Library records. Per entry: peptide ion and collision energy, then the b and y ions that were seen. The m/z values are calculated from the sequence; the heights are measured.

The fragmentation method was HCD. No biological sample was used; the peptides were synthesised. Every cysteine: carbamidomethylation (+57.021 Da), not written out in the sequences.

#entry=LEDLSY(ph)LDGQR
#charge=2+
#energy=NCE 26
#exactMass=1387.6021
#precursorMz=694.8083
│ mz │ Intensity │ Annotation │
│ 175.119 │ 7 │ y1 │
│ 243.134 │ 48 │ b2 │
│ 303.178 │ 3 │ y2 │
│ 358.161 │ 72 │ b3 │
│ 360.199 │ 29 │ y3 │
│ 459.689 │ 13 │ y7++ │
│ 471.245 │ 8 │ b4 │
│ 475.226 │ 20 │ y4 │
│ 516.232 │ 12 │ y8++ │
│ 558.277 │ 5 │ b5 │
│ 573.745 │ 11 │ y9++ │
│ 588.310 │ 29 │ y5 │
│ 638.266 │ 7 │ y10++ │
│ 801.307 │ 3 │ b6 │
│ 831.340 │ 39 │ y6 │
│ 914.391 │ 2 │ b7 │
│ 918.372 │ 100 │ y7 │
│ 1029.418 │ 3 │ b8 │
│ 1031.456 │ 28 │ y8 │
│ 1146.483 │ 79 │ y9 │
│ 1275.525 │ 4 │ y10 │
END

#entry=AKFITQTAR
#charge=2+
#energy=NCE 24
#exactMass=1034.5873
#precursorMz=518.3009
│ mz │ Intensity │ Annotation │
│ 200.139 │ 38 │ b2 │
│ 347.208 │ 14 │ b3 │
│ 460.292 │ 10 │ b4 │
│ 475.262 │ 5 │ y4 │
│ 482.782 │ 10 │ y8++ │
│ 576.310 │ 33 │ y5 │
│ 689.398 │ 33 │ b6 │
│ 836.462 │ 100 │ y7 │
END

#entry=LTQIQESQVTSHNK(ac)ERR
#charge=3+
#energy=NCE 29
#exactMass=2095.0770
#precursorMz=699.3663
│ mz │ Intensity │ Annotation │
│ 215.139 │ 5 │ b2 │
│ 343.198 │ 9 │ b3 │
│ 535.279 │ 2 │ y8++ │
│ 584.813 │ 9 │ y9++ │
│ 648.842 │ 6 │ y10++ │
│ 692.358 │ 28 │ y11++ │
│ 756.879 │ 43 │ y12++ │
│ 820.909 │ 100 │ y13++ │
│ 877.451 │ 75 │ y14++ │
│ 941.480 │ 51 │ y15++ │
│ 992.004 │ 11 │ y16++ │
END

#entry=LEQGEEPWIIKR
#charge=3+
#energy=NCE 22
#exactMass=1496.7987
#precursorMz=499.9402
│ mz │ Intensity │ Annotation │
│ 243.134 │ 37 │ b2 │
│ 371.193 │ 7 │ b3 │
│ 406.761 │ 10 │ y6++ │
│ 416.298 │ 3 │ y3 │
│ 471.282 │ 2 │ y7++ │
│ 529.382 │ 2 │ y4 │
│ 535.803 │ 3 │ y8++ │
│ 564.314 │ 46 │ y9++ │
│ 628.343 │ 100 │ y10++ │
│ 686.299 │ 1 │ b6 │
│ 692.865 │ 23 │ y11++ │
│ 812.514 │ 3 │ y6 │
END

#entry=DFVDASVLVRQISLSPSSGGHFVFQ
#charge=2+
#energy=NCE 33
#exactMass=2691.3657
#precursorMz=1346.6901
│ mz │ Intensity │ Annotation │
│ 147.076 │ 7 │ y1 │
│ 263.103 │ 21 │ b2 │
│ 294.145 │ 29 │ y2 │
│ 362.171 │ 7 │ b3 │
│ 477.198 │ 10 │ b4 │
│ 540.282 │ 10 │ y4 │
│ 548.235 │ 9 │ b5 │
│ 635.267 │ 10 │ b6 │
│ 677.341 │ 26 │ y5 │
│ 734.362 │ 11 │ y6 │
│ 791.383 │ 14 │ y7 │
│ 847.420 │ 9 │ b8 │
│ 878.416 │ 13 │ y8 │
│ 946.488 │ 6 │ b9 │
│ 965.448 │ 7 │ y9 │
│ 980.013 │ 4 │ b19++ │
│ 1029.560 │ 3 │ y19++ │
│ 1062.500 │ 70 │ y10 │
│ 1073.076 │ 4 │ y20++ │
│ 1077.053 │ 99 │ b21++ │
│ 1102.589 │ 13 │ b10 │
│ 1108.595 │ 24 │ y21++ │
│ 1149.532 │ 37 │ y11 │
│ 1150.587 │ 100 │ b22++ │
│ 1166.108 │ 7 │ y22++ │
│ 1200.121 │ 86 │ b23++ │
│ 1230.648 │ 7 │ b11 │
│ 1262.616 │ 4 │ y12 │
│ 1273.656 │ 36 │ b24++ │
│ 1289.177 │ 7 │ y24++ │
│ 1343.732 │ 23 │ b12 │
│ 1349.648 │ 16 │ y13 │
│ 1430.764 │ 6 │ b13 │
│ 1543.848 │ 16 │ b14 │
│ 1630.880 │ 9 │ b15 │
END

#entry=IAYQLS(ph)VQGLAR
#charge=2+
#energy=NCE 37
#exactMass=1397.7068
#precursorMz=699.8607
│ mz │ Intensity │ Annotation │
│ 175.119 │ 88 │ y1 │
│ 185.128 │ 61 │ b2 │
│ 246.156 │ 28 │ y2 │
│ 348.192 │ 13 │ b3 │
│ 416.262 │ 68 │ y4 │
│ 476.250 │ 14 │ b4 │
│ 544.320 │ 100 │ y5 │
│ 643.389 │ 67 │ y6 │
│ 810.387 │ 34 │ y7 │
│ 1214.593 │ 12 │ y10 │
END

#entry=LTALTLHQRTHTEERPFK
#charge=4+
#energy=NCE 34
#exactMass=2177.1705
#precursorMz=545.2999
│ mz │ Intensity │ Annotation │
│ 147.113 │ 12 │ y1 │
│ 183.117 │ 2 │ y4+++ │
│ 215.139 │ 28 │ b2 │
│ 286.176 │ 15 │ b3 │
│ 391.234 │ 3 │ y3 │
│ 453.738 │ 3 │ y7++ │
│ 522.267 │ 2 │ y8++ │
│ 522.603 │ 28 │ y12+++ │
│ 544.622 │ 3 │ b14+++ │
│ 547.335 │ 3 │ y4 │
│ 560.297 │ 15 │ y13+++ │
│ 572.791 │ 2 │ y9++ │
│ 593.980 │ 46 │ y14+++ │
│ 631.674 │ 46 │ y15+++ │
│ 650.841 │ 14 │ y10++ │
│ 655.354 │ 100 │ y16+++ │
│ 676.378 │ 7 │ y5 │
│ 689.036 │ 76 │ y17+++ │
│ 714.871 │ 37 │ y11++ │
│ 751.907 │ 3 │ b13++ │
│ 783.400 │ 72 │ y12++ │
│ 805.420 │ 7 │ y6 │
│ 839.942 │ 32 │ y13++ │
│ 890.466 │ 61 │ y14++ │
│ 906.468 │ 12 │ y7 │
│ 947.008 │ 20 │ y15++ │
│ 982.527 │ 3 │ y16++ │
│ 1043.527 │ 4 │ y8 │
│ 1144.575 │ 3 │ y9 │
END

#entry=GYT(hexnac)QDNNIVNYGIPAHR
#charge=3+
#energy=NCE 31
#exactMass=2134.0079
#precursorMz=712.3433
│ mz │ Intensity │ Annotation │
│ 175.119 │ 12 │ y1 │
│ 221.092 │ 6 │ b2 │
│ 240.638 │ 3 │ y4++ │
│ 312.178 │ 6 │ y2 │
│ 383.215 │ 3 │ y3 │
│ 464.243 │ 1 │ y8++ │
│ 480.268 │ 100 │ y4 │
│ 593.352 │ 5 │ y5 │
│ 650.373 │ 24 │ y6 │
│ 684.363 │ 2 │ y12++ │
│ 741.876 │ 1 │ y13++ │
│ 805.905 │ 2 │ y14++ │
│ 813.437 │ 19 │ y7 │
│ 927.480 │ 33 │ y8 │
│ 957.969 │ 12 │ y15++ │
│ 1026.548 │ 34 │ y9 │
│ 1139.632 │ 7 │ y10 │
│ 1253.675 │ 5 │ y11 │
│ 1367.718 │ 4 │ y12 │
│ 1482.745 │ 5 │ y13 │
END